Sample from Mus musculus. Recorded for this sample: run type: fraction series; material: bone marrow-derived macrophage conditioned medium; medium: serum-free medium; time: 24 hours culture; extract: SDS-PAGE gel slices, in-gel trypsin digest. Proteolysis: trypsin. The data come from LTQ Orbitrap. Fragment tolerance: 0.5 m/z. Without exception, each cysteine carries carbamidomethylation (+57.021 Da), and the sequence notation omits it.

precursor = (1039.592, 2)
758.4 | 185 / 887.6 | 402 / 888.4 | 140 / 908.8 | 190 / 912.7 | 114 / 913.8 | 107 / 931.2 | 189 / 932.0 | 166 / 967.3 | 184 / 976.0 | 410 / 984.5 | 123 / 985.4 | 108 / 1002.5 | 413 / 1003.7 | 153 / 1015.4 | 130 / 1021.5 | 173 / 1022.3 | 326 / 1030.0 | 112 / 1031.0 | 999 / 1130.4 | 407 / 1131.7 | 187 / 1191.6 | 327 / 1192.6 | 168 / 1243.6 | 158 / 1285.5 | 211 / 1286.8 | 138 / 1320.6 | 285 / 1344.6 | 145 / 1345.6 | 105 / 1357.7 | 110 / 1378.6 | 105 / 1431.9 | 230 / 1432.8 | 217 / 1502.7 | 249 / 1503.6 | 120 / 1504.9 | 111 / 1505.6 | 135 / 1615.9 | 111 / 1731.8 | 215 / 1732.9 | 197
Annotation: 1031.0 [prec-H2O++]; 1002.5 [y9+]; 1130.4 [y10+]; 887.6 [y8+]; 1191.6 [b11+]; 1320.6 [b12+]; 1502.7 [y14+]; 1431.9 [y13+]; 1432.8 [y13+ M+1]; 1731.8 [b16+]; 1732.9 [b16+ M+1]; 908.8 [y17++]; 758.4 [y7+]; 1192.6 [b11+ M+1]; 1243.6 [y11+]; 1003.7 [y9+ M+1]; 1344.6 [y12+]; 888.4 [y8+ M+1]; 1505.6 [b14+]; 984.5 [y9-H2O+]; 1503.6 [y14+ M+1]; 1615.9 [y15+]; 1345.6 [y12+ M+1]
Assignment: VYSILASTLKDEGKLLEAK [confident]
Mods: none
Molecular formula: C94H160N22O30
Intensity explained: 66%
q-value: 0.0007
Residues whose order the peaks leave open: V1-Y2, S3-I4, G13-K14, E17-K19